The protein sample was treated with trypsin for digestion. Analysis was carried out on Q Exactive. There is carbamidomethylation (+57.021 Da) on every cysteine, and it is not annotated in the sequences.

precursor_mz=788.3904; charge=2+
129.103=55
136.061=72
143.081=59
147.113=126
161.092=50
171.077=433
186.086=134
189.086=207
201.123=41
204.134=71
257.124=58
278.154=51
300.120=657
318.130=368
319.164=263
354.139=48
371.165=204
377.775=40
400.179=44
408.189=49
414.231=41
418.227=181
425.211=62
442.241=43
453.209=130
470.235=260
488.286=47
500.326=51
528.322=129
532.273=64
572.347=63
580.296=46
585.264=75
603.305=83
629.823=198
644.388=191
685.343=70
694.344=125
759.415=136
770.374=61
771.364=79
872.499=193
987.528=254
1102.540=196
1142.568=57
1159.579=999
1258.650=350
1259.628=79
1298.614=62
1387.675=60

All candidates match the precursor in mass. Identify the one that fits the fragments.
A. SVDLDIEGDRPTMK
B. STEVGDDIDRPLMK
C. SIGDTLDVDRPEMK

B, which is STEVGDDIDRPLMK. Match counts for b and y ions: 3 for A, 17 for B and 5 for C.

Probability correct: 0.99
Fragment ions: 147.113 y1 +K; 278.154 y2 +M; 488.286 y4 +PL; 644.388 y5 +R; 759.415 y6 +D; 872.499 y7 +I; 987.528 y8 +D; 1102.540 y9 +D; 1159.579 y10 +G; 580.296 y10(2+); 1258.650 y11 +V; 629.823 y11(2+); 1387.675 y12 +E; 694.344 y12(2+); 189.086 b2 +ST; 318.130 b3 +E; 1298.614 b12; 129.103 y1-18; 1142.568 y10-17; 685.343 y12-18(2+); 171.077 b2-18; 300.120 b3-18; 161.092 a2